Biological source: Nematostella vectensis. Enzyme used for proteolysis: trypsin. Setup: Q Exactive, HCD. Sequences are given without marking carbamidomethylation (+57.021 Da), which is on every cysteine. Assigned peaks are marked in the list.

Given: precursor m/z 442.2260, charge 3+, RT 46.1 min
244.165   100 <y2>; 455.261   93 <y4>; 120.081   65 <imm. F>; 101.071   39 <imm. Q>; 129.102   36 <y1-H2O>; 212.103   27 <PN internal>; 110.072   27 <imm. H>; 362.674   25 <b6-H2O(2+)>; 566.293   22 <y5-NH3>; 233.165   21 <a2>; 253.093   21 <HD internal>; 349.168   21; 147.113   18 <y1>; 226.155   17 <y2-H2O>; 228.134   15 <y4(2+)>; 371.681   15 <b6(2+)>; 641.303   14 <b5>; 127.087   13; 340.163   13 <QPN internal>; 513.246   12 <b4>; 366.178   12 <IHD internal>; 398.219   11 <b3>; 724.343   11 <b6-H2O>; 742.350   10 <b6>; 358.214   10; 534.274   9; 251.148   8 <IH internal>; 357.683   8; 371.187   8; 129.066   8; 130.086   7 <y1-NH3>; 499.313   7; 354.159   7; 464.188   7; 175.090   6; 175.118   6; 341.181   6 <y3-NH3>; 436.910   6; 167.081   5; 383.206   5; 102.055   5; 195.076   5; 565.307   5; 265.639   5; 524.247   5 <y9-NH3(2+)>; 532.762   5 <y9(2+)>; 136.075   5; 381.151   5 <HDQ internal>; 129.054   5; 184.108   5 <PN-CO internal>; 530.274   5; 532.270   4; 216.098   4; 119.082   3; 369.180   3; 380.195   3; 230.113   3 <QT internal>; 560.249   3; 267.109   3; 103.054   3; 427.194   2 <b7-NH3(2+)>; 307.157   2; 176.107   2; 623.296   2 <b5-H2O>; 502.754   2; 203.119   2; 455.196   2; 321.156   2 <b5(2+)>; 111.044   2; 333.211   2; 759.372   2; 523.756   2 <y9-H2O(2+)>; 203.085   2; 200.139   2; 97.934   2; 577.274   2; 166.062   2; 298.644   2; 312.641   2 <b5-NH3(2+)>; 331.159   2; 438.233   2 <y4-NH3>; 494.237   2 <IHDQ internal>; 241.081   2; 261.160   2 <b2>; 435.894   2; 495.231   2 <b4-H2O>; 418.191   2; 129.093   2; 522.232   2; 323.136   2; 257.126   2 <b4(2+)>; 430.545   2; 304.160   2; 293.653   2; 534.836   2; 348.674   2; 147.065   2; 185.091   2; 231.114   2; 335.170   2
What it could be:
  FIHDQTQPNPK (99%)
PTMs: none | Elemental formula: C59H89N17O18 | Precursor error: -0.7 ppm | Organism: Nematostella vectensis | Observed mass: 1323.656 Da | Order not shown by the fragments: F1-I2, P8-N9